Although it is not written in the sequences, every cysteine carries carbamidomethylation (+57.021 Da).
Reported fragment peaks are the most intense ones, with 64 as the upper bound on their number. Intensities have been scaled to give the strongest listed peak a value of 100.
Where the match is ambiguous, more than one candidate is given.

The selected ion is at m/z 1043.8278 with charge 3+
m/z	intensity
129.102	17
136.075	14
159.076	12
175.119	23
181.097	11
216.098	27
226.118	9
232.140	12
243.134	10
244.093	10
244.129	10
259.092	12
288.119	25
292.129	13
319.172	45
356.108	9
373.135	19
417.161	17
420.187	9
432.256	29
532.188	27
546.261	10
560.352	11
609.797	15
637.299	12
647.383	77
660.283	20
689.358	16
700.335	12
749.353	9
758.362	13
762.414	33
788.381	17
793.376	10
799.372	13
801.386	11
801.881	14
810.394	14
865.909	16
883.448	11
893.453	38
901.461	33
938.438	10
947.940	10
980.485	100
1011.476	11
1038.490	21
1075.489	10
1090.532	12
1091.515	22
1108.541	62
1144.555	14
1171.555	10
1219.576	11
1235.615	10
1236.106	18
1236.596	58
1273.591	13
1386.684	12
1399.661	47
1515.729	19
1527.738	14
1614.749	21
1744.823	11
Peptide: TGEEDKKINEELESQYQQSMDSKLSGR (high)
Protein's organism: Homo sapiens
Peaks accounted for: 136.075 is imm(Y), 159.076 is b2, 175.119 is y1, 216.098 is int. SQ, 232.140 is y2, 243.134 is int. EL, 244.093 is int. NE, 244.129 is int. DK, 259.092 is int. EE, 288.119 is b3, 292.129 is int. QY, 319.172 is y3, 373.135 is int. NEE, 417.161 is b4, 420.187 is int. QYQ, 432.256 is y4, 532.188 is b5, 546.261 is y10-NH3^2, 560.352 is y5, 609.797 is y11-H2O^2, 637.299 is b11^2, 647.383 is y6, 660.283 is b6, 700.335 is y12^2, 749.353 is b13-H2O^2, 758.362 is b13^2, 762.414 is y7, 788.381 is b7, 799.372 is y14-NH3^2, 801.881 is b14^2, 865.909 is b15^2, 883.448 is b8-H2O, 893.453 is y8, 901.461 is b8, 938.438 is b16-H2O^2, 980.485 is y9, 1011.476 is b17^2, 1075.489 is b18^2, 1090.532 is y10-H2O, 1091.515 is y10-NH3, 1108.541 is y10, 1144.555 is b10, 1171.555 is y20^2, 1219.576 is y11-NH3, 1236.596 is y11, 1273.591 is b11, 1386.684 is b12, 1399.661 is y12, 1515.729 is b13, 1614.749 is y14

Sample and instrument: Derived from Homo sapiens. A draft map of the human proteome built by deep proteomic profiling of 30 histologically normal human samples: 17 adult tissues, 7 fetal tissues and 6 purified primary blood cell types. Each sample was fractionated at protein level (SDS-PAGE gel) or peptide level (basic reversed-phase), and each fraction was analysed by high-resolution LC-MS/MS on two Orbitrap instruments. Sample conditions: clinical group: histologically normal; time: fetal; material: ovary; extract: basic reversed-phase peptide fractionation; method: basic reversed-phase fractionation, LTQ Orbitrap Elite; fraction: 15. Proteolysis: trypsin. MS/MS fragmentation: HCD.